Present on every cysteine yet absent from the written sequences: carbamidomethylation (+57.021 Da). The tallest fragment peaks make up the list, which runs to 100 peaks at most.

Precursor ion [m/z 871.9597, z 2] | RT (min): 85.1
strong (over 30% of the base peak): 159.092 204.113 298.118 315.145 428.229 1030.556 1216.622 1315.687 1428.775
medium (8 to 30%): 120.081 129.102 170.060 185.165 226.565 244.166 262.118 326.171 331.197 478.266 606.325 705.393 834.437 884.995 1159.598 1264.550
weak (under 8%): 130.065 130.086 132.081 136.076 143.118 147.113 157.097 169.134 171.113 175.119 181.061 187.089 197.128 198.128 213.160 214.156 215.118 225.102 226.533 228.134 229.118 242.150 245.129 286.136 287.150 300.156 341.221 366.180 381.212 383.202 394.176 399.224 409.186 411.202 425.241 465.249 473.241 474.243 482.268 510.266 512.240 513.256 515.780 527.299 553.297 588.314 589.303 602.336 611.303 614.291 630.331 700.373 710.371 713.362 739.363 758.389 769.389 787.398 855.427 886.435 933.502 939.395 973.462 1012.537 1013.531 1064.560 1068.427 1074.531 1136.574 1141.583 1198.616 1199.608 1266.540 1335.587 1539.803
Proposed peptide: WQLVGEPVEVQFSPK
Certainty: 99%
Also possible: none in contention
Elemental formula: C82H123N19O23; Monoisotopic mass: 1741.9039 Da; Mass error: +0.5 ppm; Matched intensity: 70%; Protein match: Flavoprotein (Ferpe_0664, H9UB99); Position in protein: 362-376; Organism: Fervidobacterium pennivorans; Precursor neutral mass: 1741.905 Da; Order not fixed by the main ion series: W1-Q2
Peak annotations: 315.145 is b2; 159.092 is imm. W; 1030.556 is y9; 1216.622 is y11; 298.118 is b2-NH3; 428.229 is b3; 1428.775 is y13; 1315.687 is y12; 120.081 is imm. F; 606.325 is y5; 129.102 is y1-H2O; 705.393 is y6; 244.166 is y2; 326.171 is internal-EPV; 834.437 is y7; 185.165 is internal-LV-CO; 331.197 is y3; 478.266 is y4; 1159.598 is y10; 287.150 is a2; 425.241 is internal-PVEV; 242.150 is internal-QL; 213.160 is internal-LV; 553.297 is internal-PVEVQ; 197.128 is internal-PV; 147.113 is y1; 411.202 is b3-NH3; 214.156 is internal-QL-CO; 169.134 is internal-PV-CO; 228.134 is internal-VQ; 341.221 is internal-QLV; 1539.803 is y14-NH3; 527.299 is b4; 589.303 is y5-NH3; 515.780 is y9 2+; 713.362 is b6; 510.266 is b4-NH3; 933.502 is y8; 588.314 is y5-H2O; 130.086 is y1-NH3; 399.224 is internal-LVGE; 1013.531 is y9-NH3; 1141.583 is y10-H2O; 157.097 is internal-VG; 1198.616 is y11-H2O; 229.118 is internal-VE; 1012.537 is y9-H2O
Probably co-isolated: FNFAPVEMCQVMDR/2 at m/z 872.39, with 175.119 is y1; 262.118 is b2; 409.186 is b3; 1068.427 is y8; 1264.550 is y10; 1335.587 is y11

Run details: Sample origin: Fervidobacterium pennivorans DSM 9078. Sample details: strain: DSM 9078; genome: CP003260. Digestion: trypsin. Measurements were performed with Orbitrap Exploris 480 as the instrument.